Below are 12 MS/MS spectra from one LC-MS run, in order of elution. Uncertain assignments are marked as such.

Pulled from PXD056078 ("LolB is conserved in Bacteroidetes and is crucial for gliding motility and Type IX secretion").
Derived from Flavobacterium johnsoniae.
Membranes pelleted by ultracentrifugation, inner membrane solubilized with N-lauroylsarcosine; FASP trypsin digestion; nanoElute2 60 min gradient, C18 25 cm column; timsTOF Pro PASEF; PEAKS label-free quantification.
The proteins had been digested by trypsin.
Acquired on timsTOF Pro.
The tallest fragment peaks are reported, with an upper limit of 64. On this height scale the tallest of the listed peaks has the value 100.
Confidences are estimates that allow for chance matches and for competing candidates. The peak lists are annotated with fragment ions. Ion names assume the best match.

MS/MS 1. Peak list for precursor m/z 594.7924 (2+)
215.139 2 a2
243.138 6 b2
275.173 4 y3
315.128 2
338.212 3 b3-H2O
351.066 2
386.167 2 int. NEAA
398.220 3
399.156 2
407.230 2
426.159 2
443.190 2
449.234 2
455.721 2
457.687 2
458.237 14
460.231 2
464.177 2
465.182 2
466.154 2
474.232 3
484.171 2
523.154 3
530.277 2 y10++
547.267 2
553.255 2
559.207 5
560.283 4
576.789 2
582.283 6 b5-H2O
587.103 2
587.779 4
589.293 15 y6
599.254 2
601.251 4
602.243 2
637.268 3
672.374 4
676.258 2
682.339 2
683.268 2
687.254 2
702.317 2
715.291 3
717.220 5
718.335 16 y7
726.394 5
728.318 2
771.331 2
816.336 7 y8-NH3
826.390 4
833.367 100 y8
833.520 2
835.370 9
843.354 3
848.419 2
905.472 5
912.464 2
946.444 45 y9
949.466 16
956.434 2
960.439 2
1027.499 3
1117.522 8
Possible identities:
* ELIDENEAAGK - 0.99
Species: Flavobacterium johnsoniae
Observed mass: 1187.570 Da
Specificity: one end was not made by the enzyme
Stretches of unproven order: N6-A8, A9-K11

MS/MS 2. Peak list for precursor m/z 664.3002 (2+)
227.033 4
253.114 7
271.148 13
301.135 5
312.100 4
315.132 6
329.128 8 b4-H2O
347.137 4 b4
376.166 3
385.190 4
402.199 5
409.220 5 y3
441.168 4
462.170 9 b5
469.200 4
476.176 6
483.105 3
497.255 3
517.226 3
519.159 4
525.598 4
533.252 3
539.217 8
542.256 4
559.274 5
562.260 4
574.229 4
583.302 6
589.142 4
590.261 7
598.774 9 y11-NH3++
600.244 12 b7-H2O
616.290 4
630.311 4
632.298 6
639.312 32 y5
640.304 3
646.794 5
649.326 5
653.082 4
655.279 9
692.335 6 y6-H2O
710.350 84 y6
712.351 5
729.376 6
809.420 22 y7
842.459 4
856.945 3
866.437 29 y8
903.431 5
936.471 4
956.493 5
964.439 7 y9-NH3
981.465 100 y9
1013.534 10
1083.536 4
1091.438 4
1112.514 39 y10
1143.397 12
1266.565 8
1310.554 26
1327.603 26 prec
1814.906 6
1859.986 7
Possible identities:
* GGTMN[+0.9840]GVATESFR - 0.99
Species: Flavobacterium johnsoniae
Observed mass: 1326.586 Da
Stretches of unproven order: G1-T3, T9-E10, S11-R13

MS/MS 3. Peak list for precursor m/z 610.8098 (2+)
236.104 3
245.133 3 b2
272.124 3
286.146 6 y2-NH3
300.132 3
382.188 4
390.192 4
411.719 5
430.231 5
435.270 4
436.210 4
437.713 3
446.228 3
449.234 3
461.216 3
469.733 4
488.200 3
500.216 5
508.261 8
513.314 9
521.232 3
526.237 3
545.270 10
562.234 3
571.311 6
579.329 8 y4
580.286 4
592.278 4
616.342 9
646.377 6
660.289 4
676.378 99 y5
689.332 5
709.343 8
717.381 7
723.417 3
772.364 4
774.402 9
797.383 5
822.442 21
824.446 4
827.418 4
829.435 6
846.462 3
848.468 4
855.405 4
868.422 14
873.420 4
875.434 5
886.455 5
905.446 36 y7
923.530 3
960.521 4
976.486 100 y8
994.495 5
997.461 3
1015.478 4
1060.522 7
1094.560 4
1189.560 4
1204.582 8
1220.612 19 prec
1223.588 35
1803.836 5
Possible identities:
* MIANDPYLQR - 0.50
Observed mass: 1219.605 Da

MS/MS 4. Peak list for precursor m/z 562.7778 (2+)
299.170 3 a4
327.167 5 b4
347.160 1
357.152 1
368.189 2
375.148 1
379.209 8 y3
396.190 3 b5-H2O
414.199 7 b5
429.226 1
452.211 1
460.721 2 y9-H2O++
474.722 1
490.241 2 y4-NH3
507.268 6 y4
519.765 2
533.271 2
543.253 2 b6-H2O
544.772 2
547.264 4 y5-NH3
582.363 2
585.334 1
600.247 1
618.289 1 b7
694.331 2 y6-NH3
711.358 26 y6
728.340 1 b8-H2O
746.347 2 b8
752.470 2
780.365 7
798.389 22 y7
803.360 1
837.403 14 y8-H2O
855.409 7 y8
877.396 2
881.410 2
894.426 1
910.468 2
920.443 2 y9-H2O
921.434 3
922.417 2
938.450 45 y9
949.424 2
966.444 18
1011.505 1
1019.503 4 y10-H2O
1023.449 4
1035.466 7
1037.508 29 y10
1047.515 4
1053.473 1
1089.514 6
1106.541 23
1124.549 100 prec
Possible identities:
* SVT[-18.0106]GSFGQGFR - 0.85
Species: Flavobacterium johnsoniae
Observed mass: 1123.541 Da
Stretches of unproven order: F6-G7, G9-R11

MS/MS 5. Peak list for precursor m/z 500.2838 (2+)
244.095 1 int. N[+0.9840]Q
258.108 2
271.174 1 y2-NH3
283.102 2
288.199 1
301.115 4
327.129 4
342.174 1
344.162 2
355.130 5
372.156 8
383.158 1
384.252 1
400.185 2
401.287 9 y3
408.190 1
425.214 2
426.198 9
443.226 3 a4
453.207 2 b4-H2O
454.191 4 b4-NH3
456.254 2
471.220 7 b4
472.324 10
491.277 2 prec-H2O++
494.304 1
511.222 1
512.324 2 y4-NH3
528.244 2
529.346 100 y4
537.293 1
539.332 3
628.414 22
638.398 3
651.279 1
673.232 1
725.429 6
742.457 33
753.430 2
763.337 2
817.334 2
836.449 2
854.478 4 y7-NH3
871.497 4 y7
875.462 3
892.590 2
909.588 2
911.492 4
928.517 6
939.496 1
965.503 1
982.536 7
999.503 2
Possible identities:
* QLNN[+0.9840]QLLR - 0.95
Species: Flavobacterium johnsoniae
Observed mass: 998.553 Da
Stretches of unproven order: L2-N4, L6-R8

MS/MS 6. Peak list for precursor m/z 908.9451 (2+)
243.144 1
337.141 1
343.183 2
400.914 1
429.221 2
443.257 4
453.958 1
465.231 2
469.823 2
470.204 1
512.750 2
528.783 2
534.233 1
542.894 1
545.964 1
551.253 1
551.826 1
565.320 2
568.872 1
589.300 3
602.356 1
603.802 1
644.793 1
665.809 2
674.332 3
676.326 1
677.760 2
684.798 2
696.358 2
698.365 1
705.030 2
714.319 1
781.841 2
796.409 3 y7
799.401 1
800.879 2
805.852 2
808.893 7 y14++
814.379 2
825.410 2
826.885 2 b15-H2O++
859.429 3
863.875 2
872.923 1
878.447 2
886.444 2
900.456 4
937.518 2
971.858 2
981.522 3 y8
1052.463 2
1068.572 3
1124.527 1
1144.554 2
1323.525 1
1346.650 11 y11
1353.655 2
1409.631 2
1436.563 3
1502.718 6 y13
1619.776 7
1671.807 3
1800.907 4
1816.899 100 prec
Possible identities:
* TVNGVDYSK[+57.0215]TMVGNFK - 0.40
Observed mass: 1815.876 Da

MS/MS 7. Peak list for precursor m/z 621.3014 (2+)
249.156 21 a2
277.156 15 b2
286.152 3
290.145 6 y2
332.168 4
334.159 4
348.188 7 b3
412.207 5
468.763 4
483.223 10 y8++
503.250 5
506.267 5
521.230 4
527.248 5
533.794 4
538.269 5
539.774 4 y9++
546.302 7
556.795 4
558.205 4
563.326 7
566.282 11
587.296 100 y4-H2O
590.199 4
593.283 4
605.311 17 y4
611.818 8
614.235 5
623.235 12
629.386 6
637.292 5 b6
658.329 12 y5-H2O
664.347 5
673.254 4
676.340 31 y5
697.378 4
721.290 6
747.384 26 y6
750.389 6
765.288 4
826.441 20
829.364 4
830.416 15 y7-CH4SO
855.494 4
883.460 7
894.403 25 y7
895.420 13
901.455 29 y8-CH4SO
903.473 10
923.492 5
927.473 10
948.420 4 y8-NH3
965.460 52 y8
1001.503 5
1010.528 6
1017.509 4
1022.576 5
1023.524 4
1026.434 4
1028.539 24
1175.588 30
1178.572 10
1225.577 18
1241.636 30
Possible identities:
* YLAM[+15.9949]AAW[+15.9949]LDR - 0.75
Observed mass: 1240.588 Da

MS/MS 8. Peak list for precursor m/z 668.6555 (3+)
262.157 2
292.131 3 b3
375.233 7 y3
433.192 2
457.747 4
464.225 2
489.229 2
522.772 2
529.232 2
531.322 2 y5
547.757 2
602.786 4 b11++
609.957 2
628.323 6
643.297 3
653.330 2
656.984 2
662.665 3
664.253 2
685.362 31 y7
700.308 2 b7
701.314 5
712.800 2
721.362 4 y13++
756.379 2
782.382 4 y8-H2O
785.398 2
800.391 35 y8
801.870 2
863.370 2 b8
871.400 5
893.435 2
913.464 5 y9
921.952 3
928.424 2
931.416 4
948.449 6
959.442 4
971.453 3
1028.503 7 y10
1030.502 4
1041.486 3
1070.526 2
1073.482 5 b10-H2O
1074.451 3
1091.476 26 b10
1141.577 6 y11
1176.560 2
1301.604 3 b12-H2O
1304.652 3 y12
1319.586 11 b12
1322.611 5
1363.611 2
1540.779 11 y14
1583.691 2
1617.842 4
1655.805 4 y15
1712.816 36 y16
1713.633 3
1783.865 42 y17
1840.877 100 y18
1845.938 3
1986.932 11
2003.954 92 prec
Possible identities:
* YGAGDVHYLDLDGD[-18.0106]GVISR - 0.85
Species: Flavobacterium johnsoniae
Observed mass: 2002.945 Da
Stretches of unproven order: G13-D14, G15-V16, I17-R19

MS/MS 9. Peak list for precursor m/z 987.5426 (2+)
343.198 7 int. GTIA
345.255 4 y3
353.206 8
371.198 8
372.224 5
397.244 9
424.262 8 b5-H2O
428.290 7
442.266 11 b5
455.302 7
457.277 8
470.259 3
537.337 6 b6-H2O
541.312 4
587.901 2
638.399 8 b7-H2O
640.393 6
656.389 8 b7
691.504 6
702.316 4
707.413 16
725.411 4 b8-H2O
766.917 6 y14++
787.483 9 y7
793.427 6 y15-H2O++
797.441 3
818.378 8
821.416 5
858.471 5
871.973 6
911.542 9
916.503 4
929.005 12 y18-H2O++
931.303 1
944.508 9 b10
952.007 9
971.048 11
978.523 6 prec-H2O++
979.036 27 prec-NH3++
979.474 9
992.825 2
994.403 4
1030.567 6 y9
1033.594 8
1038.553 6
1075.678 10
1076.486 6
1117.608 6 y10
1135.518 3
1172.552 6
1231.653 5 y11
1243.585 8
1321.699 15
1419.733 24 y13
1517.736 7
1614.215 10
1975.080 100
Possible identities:
* VGTIALTSNSNELSEIVVK - 0.90
Species: Flavobacterium johnsoniae
Observed mass: 1973.071 Da
Specificity: one end was not made by the enzyme
Stretches of unproven order: V1-A5, N11-E12, L13-I16, V17-K19

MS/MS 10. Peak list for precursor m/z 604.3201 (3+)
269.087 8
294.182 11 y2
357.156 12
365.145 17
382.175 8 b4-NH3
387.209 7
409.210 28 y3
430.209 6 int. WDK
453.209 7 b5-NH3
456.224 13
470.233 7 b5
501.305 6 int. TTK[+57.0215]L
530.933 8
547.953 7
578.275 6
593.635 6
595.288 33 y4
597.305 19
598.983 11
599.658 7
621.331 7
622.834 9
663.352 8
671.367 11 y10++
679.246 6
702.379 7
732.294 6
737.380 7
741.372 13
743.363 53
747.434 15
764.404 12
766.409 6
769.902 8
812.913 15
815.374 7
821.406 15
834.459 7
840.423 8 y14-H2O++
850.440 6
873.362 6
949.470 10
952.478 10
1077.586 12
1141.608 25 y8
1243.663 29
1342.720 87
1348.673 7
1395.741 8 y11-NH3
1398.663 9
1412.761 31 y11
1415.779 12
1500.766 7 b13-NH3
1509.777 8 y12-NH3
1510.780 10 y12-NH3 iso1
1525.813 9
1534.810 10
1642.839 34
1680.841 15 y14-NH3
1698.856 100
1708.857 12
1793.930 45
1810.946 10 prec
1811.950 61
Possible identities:
* LGNNAVTTK[+57.0215]LFWDKF - 0.35
Observed mass: 1809.938 Da

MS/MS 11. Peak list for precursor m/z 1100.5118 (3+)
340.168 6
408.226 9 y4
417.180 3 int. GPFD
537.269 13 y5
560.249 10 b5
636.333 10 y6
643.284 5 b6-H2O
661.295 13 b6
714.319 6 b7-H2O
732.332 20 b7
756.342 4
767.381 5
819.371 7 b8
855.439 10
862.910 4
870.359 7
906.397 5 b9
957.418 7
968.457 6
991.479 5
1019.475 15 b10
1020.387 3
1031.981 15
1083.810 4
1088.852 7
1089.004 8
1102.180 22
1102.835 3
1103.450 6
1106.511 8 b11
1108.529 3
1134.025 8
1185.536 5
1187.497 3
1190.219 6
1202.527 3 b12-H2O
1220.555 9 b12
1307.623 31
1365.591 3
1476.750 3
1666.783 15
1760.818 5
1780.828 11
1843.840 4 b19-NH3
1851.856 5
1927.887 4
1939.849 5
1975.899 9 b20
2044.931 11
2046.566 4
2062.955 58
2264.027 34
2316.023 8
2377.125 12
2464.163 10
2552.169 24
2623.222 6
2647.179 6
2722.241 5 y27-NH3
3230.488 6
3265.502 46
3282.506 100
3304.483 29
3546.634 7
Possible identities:
* GYNPQTASSLSNPNAGGPFDPLESNM[+15.9949]VEFGGK selected as M+1 - 0.70
* GYNPQTASSLSNPNAGGPFDPLESNMIEFGGK selected as M+3 - 0.10
Another sequence also explains some of the peaks.
Observed mass: 3298.514 Da (M+1 peak)

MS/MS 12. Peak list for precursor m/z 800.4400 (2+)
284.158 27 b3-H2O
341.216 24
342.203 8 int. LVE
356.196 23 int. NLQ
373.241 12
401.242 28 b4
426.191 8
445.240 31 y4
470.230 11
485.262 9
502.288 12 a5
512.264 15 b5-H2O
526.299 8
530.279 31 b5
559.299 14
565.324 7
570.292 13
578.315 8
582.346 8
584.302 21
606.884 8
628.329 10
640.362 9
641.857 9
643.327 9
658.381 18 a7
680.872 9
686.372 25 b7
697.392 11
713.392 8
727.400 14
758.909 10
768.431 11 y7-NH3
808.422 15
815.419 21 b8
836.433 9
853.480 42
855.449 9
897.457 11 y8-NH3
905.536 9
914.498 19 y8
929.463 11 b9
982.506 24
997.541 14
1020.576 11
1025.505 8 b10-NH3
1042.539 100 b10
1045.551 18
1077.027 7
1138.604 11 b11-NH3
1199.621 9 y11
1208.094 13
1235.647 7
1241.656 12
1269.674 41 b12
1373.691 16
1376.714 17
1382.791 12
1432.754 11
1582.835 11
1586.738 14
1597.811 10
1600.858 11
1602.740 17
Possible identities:
* TSLVEGVENILNLQA - 0.99
Species: Flavobacterium johnsoniae
Observed mass: 1598.865 Da
Specificity: one end was not made by the enzyme
Stretches of unproven order: T1-V4, G6-V7, L13-A15